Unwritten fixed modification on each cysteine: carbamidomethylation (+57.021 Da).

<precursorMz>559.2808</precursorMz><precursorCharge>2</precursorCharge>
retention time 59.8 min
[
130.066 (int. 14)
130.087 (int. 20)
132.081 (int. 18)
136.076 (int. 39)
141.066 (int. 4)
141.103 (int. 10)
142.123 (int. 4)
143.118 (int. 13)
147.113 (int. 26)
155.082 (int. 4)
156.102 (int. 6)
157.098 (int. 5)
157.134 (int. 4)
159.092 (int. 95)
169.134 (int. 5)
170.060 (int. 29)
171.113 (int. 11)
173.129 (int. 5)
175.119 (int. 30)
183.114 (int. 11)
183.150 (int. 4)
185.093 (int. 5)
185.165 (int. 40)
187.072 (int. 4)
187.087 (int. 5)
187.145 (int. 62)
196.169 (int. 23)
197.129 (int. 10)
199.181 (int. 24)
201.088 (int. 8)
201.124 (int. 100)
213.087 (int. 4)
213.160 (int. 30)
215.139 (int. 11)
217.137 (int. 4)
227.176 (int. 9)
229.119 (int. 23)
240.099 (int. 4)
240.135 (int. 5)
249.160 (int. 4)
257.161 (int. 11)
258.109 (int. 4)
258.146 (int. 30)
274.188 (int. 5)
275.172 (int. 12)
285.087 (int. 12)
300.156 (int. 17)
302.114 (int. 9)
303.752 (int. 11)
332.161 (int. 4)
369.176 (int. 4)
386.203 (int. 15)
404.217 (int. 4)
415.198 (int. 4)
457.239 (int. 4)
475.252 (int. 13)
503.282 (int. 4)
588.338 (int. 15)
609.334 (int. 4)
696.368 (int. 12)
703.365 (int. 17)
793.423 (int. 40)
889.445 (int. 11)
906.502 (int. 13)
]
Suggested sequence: DLWDLAEQK
P(correct): 99%
Modifications: none
Bonds covered: 7 of 8
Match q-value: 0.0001
Taxon: Equus caballus
Neutral mass: 1116.547 Da
Order not fixed by the main ion series: D1-L2
Peak annotations: 130.087 [y1-NH3]; 147.113 [y1]; 159.092 [immonium W]; 201.124 [a2]; 229.119 [b2]; 257.161 [y2-H2O]; 258.146 [y2-NH3]; 275.172 [y2]; 300.156 [int DLA]; 386.203 [y3-H2O]; 404.217 [y3]; 415.198 [b3]; 457.239 [y4-H2O]; 475.252 [y4]; 588.338 [y5]; 703.365 [y6]; 889.445 [y7]
Probably co-isolated: LVLPSFISSR (2+, m/z 559.83): 175.119 [y1]; 213.160 [b2]; 609.334 [y5]; 696.368 [y6]; 793.423 [y7]; 906.502 [y8]

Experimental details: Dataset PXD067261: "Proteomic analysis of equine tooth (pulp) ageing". Taxonomy: Equus caballus. The sample: material: dental pulp of cheek tooth; extract: guanidine hydrochloride extract. Enzymatic digestion was performed using trypsin. The mass spectrometer was Q Exactive HF.